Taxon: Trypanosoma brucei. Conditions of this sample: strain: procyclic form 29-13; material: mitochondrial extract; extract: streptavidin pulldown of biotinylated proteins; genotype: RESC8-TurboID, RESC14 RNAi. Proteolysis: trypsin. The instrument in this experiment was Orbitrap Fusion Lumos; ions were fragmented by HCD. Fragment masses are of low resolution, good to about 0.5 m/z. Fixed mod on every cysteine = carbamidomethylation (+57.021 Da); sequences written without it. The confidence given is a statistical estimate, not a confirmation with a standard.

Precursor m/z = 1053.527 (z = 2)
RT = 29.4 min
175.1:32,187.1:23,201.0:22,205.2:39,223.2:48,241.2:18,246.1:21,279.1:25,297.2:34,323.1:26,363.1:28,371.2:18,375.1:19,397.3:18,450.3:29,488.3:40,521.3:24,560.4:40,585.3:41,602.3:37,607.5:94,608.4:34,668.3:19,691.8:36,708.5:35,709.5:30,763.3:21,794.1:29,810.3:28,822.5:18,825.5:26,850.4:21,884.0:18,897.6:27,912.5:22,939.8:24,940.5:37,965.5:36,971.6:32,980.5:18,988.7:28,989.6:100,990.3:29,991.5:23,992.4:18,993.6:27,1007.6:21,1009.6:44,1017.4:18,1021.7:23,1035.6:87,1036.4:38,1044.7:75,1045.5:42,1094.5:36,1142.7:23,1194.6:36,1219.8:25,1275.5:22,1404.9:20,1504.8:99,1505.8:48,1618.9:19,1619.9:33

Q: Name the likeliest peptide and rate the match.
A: KVMENPNVTKDELSASTDK
Probability correct: 99%

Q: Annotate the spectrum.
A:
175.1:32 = ?,187.1:23 = ?,201.0:22 = ?,205.2:39 = ?,223.2:48 = ?,241.2:18 = ?,246.1:21 = ?,279.1:25 = ?,297.2:34 = ?,323.1:26 = ?,363.1:28 = y3,371.2:18 = ?,375.1:19 = ?,397.3:18 = ?,450.3:29 = y4,488.3:40 = b4,521.3:24 = y5,560.4:40 = ?,585.3:41 = b5-NH3,602.3:37 = b5,607.5:94 = ?,608.4:34 = y6,668.3:19 = ?,691.8:36 = ?,708.5:35 = ?,709.5:30 = ?,763.3:21 = ?,794.1:29 = ?,810.3:28 = y15 2+,822.5:18 = ?,825.5:26 = ?,850.4:21 = y8,884.0:18 = ?,897.6:27 = ?,912.5:22 = b8,939.8:24 = ?,940.5:37 = ?,965.5:36 = y9,971.6:32 = ?,980.5:18 = b18 2+ or y18-H2O 2+,988.7:28 = ?,989.6:100 = y18 2+,990.3:29 = ?,991.5:23 = ?,992.4:18 = ?,993.6:27 = ?,1007.6:21 = ?,1009.6:44 = ?,1017.4:18 = ?,1021.7:23 = ?,1035.6:87 = ?,1036.4:38 = ?,1044.7:75 = p-H2O 2+,1045.5:42 = ?,1094.5:36 = ?,1142.7:23 = ?,1194.6:36 = y11,1219.8:25 = ?,1275.5:22 = ?,1404.9:20 = ?,1504.8:99 = y14,1505.8:48 = y14 M+1,1618.9:19 = y15,1619.9:33 = ?

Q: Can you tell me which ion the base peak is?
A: The signal at m/z 989.6 is annotated y18 2+: the last 18 residues (VMENPNVTKDELSASTDK), charge 2+.

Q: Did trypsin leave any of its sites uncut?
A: The chain stayed uncut after K1 and K10, which makes 2.

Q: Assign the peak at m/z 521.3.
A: What appears at m/z 521.3 is y5, namely the last 5 residues (ASTDK), charge 1+.